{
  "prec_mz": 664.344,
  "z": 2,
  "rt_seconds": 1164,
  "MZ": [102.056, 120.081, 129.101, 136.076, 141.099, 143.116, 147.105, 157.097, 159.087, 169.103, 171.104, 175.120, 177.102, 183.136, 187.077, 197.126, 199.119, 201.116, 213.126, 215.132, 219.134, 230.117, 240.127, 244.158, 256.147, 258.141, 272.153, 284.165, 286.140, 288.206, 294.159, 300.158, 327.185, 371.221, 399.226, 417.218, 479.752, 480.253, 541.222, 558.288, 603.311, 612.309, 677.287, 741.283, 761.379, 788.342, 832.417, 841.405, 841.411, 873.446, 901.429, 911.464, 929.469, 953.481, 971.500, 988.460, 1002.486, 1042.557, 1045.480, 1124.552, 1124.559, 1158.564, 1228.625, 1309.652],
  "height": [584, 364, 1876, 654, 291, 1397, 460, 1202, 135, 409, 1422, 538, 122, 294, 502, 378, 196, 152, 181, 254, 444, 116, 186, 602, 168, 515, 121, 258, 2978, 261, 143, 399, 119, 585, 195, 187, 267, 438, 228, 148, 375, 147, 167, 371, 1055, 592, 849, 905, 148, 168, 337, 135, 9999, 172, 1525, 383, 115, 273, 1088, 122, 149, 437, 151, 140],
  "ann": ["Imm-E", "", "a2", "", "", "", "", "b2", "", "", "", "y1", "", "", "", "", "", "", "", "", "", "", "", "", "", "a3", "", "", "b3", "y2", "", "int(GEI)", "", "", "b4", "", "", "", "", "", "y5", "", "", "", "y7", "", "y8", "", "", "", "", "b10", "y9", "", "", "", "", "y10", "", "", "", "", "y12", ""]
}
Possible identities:
1. VGEIPASAGEELR	confident, 99%
Molecular formula: C56H94N16O21
Share of listed intensity explained: 54%
Measured neutral mass: 1326.673 Da
Residues whose order the peaks leave open: S7-A8, G9-E10

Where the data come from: Cleavage enzyme: trypsin.